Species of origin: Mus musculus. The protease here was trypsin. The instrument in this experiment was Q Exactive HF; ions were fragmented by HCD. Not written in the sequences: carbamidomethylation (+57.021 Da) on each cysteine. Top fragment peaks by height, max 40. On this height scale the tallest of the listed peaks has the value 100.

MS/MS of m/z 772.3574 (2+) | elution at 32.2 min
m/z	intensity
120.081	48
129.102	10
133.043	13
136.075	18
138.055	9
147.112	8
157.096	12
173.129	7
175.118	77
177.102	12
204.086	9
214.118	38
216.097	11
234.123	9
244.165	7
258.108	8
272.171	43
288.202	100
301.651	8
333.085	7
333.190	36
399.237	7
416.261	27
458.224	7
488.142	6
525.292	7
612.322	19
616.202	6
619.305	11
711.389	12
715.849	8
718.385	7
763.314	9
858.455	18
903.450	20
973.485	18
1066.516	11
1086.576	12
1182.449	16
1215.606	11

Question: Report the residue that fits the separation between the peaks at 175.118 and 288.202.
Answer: The spacing comes out at 113.084. That corresponds to leucine or isoleucine (L/I), residue mass 113.084.

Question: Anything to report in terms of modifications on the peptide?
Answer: The answer is no.

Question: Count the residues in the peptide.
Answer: Its length is 13 residues.

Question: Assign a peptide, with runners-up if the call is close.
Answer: FDNTYGQVSEDLR
How sure: almost certain, 99%

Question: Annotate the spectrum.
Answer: 120.081 = immonium F, 136.075 = immonium Y, 175.118 = y(1), 216.097 = int NT, 288.202 = y(2), 619.305 = y(5), 903.450 = y(8), 1066.516 = y(9)

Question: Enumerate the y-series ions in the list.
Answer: y1, y2, y5, y8 and y9.

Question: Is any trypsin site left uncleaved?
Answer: Zero.

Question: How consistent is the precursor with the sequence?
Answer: The m/z calculates to 772.3548, so the error is +3.4 ppm.

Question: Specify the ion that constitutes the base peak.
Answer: Identity of m/z 288.202: y(2) - the last 2 residues (LR), charge 1+.